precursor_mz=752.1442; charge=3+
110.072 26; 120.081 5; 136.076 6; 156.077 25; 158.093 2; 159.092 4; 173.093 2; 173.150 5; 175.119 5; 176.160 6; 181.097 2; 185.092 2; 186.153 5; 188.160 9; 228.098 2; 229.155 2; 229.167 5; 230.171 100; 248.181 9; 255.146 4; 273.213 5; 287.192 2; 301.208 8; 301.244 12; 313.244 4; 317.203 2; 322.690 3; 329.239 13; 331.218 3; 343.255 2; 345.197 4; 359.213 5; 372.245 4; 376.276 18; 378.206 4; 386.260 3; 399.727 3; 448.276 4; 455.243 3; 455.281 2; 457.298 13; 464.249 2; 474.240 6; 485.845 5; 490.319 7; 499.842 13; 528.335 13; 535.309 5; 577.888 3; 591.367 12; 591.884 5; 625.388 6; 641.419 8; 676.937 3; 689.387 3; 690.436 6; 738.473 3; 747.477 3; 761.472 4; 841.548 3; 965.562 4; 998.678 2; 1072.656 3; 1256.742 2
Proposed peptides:
  [TMT6plex]-VQAIK[TMT6plex]PSPTLAVTNK[TMT6plex] (0.99)
Elemental formula: C94[13C]12H183N22[15N]3O27 | Calculated monoisotopic mass: 2253.4029 Da | Explained intensity: 51% | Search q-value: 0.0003
What each peak is: 230.17 (tag ion) | 376.28 (y1+) | 457.30 (b2+) | 329.24 (b1+) | 499.84 (b5++) | 528.34 (b3+) | 591.37 (y3+) | 301.24 (a1+) | 641.42 (b4+) | 490.32 (y2+) | 690.44 (y4+) | 591.88 (b7++) | 761.47 (y5+) | 738.47 (b10-H2O++) | 1072.66 (y8+) | 747.48 (b10++) | 998.68 (b5+) | 1256.74 (y10+)

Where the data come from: Cleavage enzyme: trypsin. Fragmentation: HCD; instrument: Q Exactive HF.